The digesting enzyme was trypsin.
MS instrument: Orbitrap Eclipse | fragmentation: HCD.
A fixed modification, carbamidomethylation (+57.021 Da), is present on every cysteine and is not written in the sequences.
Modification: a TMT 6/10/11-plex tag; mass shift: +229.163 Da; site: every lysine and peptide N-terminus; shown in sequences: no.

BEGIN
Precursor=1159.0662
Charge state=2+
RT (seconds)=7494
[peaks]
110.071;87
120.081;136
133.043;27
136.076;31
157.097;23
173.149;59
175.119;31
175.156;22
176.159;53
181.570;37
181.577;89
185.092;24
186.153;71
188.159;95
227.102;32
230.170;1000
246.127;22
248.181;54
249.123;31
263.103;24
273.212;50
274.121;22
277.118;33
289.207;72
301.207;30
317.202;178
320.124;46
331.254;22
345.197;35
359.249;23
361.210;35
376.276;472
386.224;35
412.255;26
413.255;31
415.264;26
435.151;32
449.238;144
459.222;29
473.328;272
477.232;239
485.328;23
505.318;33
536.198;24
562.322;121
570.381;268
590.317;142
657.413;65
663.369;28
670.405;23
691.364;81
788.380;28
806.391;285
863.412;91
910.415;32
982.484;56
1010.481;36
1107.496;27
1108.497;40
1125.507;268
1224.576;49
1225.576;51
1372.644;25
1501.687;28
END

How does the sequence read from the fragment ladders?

Precursor record: m/z 1159.0662 | charge 2+ | neutral mass 2316.118 Da.

The y ladder begins at 19.018 (water plus a proton) and is read from the C-terminus:
y1 376.276: +357.258 = K(+229.16)
y2 473.328: +97.052 = P
y3 570.381: +97.053 = P
y4 657.413: +87.032 = S
Last y ion to whole peptide (MH+): 1659.71 = a stretch that the mass alone does not identify

b-ion ladder, read starting at the N-terminus, from a single proton (1.007):
b1 317.202: +316.195 = S with the terminal +229.16
b2 477.232: +160.030 = C(+57.02)
b3 590.317: +113.085 = L/I
b4 691.364: +101.047 = T
b5 806.391: +115.027 = a mass that would fit D
b6 863.412: +57.021 = G
b7 1010.481: +147.069 = F
b8 1125.507: +115.026 = D
b9 1224.576: +99.069 = V

Across the two ladders, b 1224.576 to the complement of y 657.413: 436.14 = a stretch that the mass alone does not identify

Sequence with mass gaps: SCLT(115.027 Da)GFDV(436.14 Da)SPPK. L stands for leucine or isoleucine, which have the same mass.

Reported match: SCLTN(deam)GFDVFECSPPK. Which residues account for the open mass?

N(deam) accounts for the 115.027 gap (calc. 115.027).
FEC(cam) accounts for the 436.14 gap (calc. 436.142).
Total: 2316.117 Da calculated, 2316.118 Da from the precursor.

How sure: high
Labelled peaks: 230.170 [whole tag] | 376.276 [y1] | 806.391 [b5] | 473.328 [y2] | 570.381 [y3] | 1125.507 [b8] | 477.232 [b2] | 317.202 [b1] | 449.238 [a2] | 590.317 [b3] | 120.081 [imm. F] | 562.322 [a3] | 863.412 [b6] | 691.364 [b4] | 289.207 [a1] | 657.413 [y4] | 982.484 [a7] | 1225.576 [b9 M+1] | 1224.576 [b9] | 320.124 [int(N(deam)GF)] | 1010.481 [b7] | 277.118 [int(FE)] | 435.151 [int(N(deam)GFD)] | 249.123 [int(FE-CO)] | 459.222 [b2-H2O] | 788.380 [b5-H2O] | 663.369 [a4] | 133.043 [imm. C(cam)] | 1107.496 [b8-H2O] | 185.092 [int(SP)] | 263.103 [int(FD)] | 157.097 [int(SP-CO)] | 359.249 [y1-NH3] | 246.127 [int(CL-CO)] | 274.121 [int(CL)]